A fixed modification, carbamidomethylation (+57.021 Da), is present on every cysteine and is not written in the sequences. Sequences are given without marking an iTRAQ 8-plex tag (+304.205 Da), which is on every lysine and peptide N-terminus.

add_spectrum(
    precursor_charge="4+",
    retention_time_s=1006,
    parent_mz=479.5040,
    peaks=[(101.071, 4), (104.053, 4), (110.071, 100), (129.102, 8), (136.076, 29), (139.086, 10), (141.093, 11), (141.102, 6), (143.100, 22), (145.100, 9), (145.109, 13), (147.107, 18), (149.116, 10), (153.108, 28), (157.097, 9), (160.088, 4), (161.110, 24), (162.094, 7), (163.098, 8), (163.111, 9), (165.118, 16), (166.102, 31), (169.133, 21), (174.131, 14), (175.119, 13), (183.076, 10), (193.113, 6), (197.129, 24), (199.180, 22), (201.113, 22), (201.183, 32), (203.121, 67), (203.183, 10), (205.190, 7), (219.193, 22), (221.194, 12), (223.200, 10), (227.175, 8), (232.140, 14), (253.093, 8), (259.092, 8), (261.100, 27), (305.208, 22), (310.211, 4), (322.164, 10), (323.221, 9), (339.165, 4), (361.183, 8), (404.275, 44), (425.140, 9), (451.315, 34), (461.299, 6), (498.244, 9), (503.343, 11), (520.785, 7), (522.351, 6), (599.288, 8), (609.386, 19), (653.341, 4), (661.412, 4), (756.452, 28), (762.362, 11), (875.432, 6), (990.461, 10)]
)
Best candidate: VVLGDHDIYTHEGR - 0.99
Chemical formula: C77[13C]7H131N24[15N]O26; Error: -1.7 ppm; Bonds covered: 10 of 13; Stretches of unproven order: L3-H6
Matched peaks: 110.071 (imm H), 136.076 (imm Y), 175.119 (y1), 232.140 (y2), 361.183 (y3), 404.275 (b1), 425.140 (internal GDHD), 498.244 (y4), 503.343 (b2), 520.785 (b7++), 599.288 (y5), 762.362 (y6), 875.432 (y7), 990.461 (y8)

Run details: Peptides were generated by digestion with trypsin. What were the spectra measured on? Q Exactive.